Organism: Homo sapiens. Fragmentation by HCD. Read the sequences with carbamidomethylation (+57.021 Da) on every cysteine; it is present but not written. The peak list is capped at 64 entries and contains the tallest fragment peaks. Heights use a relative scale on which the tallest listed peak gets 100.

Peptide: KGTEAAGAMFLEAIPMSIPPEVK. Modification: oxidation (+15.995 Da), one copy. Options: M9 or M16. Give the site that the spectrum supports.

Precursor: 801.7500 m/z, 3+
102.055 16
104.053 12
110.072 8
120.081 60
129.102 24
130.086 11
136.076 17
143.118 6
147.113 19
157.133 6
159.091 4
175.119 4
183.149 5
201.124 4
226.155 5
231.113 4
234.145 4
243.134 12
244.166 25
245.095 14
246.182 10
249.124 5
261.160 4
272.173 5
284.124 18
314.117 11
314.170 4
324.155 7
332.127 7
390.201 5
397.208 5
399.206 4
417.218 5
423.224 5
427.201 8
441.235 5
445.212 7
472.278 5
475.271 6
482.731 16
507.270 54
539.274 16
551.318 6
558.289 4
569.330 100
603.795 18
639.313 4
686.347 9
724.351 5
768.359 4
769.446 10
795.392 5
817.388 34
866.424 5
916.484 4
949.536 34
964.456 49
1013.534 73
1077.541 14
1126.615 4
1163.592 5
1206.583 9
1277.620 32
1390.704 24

Site assignment: M16 (KGTEAAGAMFLEAIPM(ox)SIPPEVK). The ion evidence from y9++ at 507.270, b10 at 964.456 and y9 at 1013.534 matches a modified M16 and not a modification on M9.

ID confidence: firm
Peak annotations: 102.055 (E immonium) | 104.053 (M immonium) | 120.081 (F immonium) | 129.102 (y1-H2O) | 130.086 (y1-NH3) | 147.113 (y1) | 201.124 (internal-SI) | 243.134 (internal-LE) | 245.095 (internal-PM(ox)) | 246.182 (y2) | 261.160 (internal-FL) | 314.117 (internal-PM(ox)S-H2O) | 314.170 (internal-LEA) | 324.155 (internal-PPE) | 332.127 (internal-PM(ox)S) | 390.201 (internal-FLE) | 423.224 (internal-PPEV) | 445.212 (internal-IPM(ox)S) | 472.278 (y4) | 475.271 (y9-CH4SO++) | 482.731 (b10++) | 507.270 (y9++) | 539.274 (b11++) | 551.318 (y5-H2O) | 558.289 (b6) | 569.330 (y5) | 603.795 (b12++) | 639.313 (b13++) | 686.347 (b8) | 769.446 (y7) | 817.388 (b9) | 916.484 (y8) | 949.536 (y9-CH4SO) | 964.456 (b10) | 1013.534 (y9) | 1077.541 (b11) | 1126.615 (y10) | 1206.583 (b12) | 1277.620 (b13) | 1390.704 (b14)